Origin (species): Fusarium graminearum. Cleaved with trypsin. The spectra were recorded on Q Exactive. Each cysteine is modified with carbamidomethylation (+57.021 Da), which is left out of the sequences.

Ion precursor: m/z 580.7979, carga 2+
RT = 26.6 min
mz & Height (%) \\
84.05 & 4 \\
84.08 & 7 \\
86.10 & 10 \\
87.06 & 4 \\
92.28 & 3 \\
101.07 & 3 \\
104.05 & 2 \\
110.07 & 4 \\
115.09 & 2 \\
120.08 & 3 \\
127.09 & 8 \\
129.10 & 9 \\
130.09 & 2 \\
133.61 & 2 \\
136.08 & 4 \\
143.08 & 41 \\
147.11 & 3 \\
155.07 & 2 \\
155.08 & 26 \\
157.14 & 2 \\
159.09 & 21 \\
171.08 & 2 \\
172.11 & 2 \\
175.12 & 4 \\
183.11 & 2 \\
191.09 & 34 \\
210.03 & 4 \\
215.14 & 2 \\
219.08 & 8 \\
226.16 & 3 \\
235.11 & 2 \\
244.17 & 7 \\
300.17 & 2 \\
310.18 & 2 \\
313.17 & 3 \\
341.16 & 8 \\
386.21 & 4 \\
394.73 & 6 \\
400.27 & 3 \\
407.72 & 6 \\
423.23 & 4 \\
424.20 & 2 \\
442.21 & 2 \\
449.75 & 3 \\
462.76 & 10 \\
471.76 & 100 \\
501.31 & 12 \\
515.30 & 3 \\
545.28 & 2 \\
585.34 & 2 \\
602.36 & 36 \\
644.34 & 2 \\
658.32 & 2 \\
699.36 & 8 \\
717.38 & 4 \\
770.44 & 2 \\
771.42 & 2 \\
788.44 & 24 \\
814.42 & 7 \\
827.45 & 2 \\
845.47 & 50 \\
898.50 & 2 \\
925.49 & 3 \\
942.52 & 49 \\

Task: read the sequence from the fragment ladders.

Taking the precursor at m/z 580.7979 with its charge of 2+, we get a neutral mass of 1159.581 Da.

y series, read from the C-terminus, starting from water plus a proton (19.018):
y1 147.11: +128.09 = K
y2 244.17: +97.06 = P
y3 400.27: +156.10 = R
y4 501.31: +101.04 = T
y5 602.36: +101.05 = T
y6 788.44: +186.08 = W
y7 845.47: +57.03 = G
y8 942.52: +97.05 = P
Intact peptide (MH+) less the final y ion: 218.07 = maybe A + M(+15.99), or M + S; order not shown

That gives [gap 218.07]PGWTTRPK; these steps do not settle the rest.

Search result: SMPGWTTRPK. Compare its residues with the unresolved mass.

SM accounts for the 218.07 gap (calc. 218.073).
Whole peptide: calculated 1159.581 Da, measured 1159.581.

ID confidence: very high
Fragment assignments: y1 at 147.11, y2 at 244.17, y3 at 400.27, y4 at 501.31, y5 at 602.36, y6 at 788.44, y6(2+) at 394.73, y7 at 845.47, y7(2+) at 423.23, y8 at 942.52, y8(2+) at 471.76, b2 at 219.08, y1-H2O at 129.10, y1-NH3 at 130.09, y2-H2O at 226.16, y5-NH3 at 585.34, y6-NH3 at 771.42, y6-NH3(2+) at 386.21, y7-H2O at 827.45, y8-NH3 at 925.49, y8-H2O(2+) at 462.76, a2 at 191.09, internal-PG-CO at 127.09, internal-PG at 155.08, internal-PGW at 341.16, internal-PGWT at 442.21, internal-WTTR at 545.28, internal-PGWTTR at 699.36, Imm-K-NH3 at 84.08, Imm-M at 104.05, Imm-W at 159.09